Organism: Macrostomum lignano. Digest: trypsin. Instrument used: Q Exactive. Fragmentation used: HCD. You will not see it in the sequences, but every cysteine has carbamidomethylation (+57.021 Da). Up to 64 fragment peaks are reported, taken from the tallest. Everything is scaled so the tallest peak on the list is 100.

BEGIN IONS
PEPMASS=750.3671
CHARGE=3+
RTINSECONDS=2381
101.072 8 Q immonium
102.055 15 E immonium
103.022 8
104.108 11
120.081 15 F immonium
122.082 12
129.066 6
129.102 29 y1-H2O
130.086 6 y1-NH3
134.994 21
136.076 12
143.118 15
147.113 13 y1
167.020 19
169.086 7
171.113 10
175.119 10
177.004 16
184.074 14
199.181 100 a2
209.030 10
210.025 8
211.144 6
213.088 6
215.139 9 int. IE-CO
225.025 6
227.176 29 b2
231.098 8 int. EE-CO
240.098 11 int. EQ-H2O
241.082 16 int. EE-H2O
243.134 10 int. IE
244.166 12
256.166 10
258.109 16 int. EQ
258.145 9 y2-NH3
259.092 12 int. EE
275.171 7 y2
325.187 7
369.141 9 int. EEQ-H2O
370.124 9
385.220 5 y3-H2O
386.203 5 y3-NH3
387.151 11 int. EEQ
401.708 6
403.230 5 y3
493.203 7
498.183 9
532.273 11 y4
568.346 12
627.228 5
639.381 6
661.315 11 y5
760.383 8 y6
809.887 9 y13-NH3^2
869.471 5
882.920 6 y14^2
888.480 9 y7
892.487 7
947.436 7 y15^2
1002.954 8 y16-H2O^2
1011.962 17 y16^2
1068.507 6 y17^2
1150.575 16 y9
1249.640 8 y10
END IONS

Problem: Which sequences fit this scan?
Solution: {"IIEEEQEEVFDKVEEQQK": "near certain"}

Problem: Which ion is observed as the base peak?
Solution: m/z 199.181 represents a2, namely the first 2 residues (II), charge 1+, minus CO.

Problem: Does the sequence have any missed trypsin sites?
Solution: 1 missed, following K12.